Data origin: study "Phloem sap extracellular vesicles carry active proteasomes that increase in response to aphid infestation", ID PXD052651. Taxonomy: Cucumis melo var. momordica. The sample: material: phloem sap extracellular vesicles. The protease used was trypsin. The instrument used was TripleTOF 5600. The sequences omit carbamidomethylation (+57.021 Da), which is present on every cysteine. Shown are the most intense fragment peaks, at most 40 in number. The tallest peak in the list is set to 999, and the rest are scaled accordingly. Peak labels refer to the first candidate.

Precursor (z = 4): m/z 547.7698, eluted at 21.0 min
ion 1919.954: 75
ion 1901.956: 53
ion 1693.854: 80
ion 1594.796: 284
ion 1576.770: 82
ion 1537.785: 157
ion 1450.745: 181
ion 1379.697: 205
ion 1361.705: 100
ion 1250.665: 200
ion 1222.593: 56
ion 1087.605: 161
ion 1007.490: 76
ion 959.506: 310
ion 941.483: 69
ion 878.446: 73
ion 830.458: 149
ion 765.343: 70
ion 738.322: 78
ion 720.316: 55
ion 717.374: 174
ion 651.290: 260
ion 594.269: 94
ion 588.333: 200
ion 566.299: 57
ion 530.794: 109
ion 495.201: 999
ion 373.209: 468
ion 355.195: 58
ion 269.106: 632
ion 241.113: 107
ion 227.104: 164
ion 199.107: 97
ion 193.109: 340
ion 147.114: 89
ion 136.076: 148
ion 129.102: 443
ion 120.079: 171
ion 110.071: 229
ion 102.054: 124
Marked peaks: y1+ +K = 147.114 | y3+ +PE = 373.209 | y5+ +SK = 588.333 | y6+ +E = 717.374 | y7+ +L = 830.458 | y8+ +E = 959.506 | y9+ +K = 1087.605 | y10+ +Y = 1250.665 | y11+ +E = 1379.697 | y12+ +A = 1450.745 | y13+ +S = 1537.785 | y14+ +G = 1594.796 | y15+ +V = 1693.854 | y17+ +PE = 1919.954 | b2+ +HM = 269.106 | b4+ +PE = 495.201 | b5+ +V = 594.269 | b6+ +G = 651.290 | b7+ +S = 738.322 | y1-H2O+ = 129.102 | y3-H2O+ = 355.195 | y8-H2O+ = 941.483 | y11-H2O+ = 1361.705 | y14-H2O+ = 1576.770 | y17-H2O+ = 1901.956 | b7-H2O+ = 720.316 | a2+ = 241.113 | int(PE-CO) = 199.107 | int(PE) = 227.104 | imm E = 102.054 | imm H = 110.071 | imm Y = 136.076
Interpretation: HMPEVGSAEYKELESKPEK 99%
Chemical formula: C95H150N24O33S
Calculated mass: 2187.0518 Da
Explained intensity: 87%
Bonds covered: 14 of 18
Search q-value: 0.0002
Order taken from the database: H1-M2, P3-E4, S15-K16, P17-E18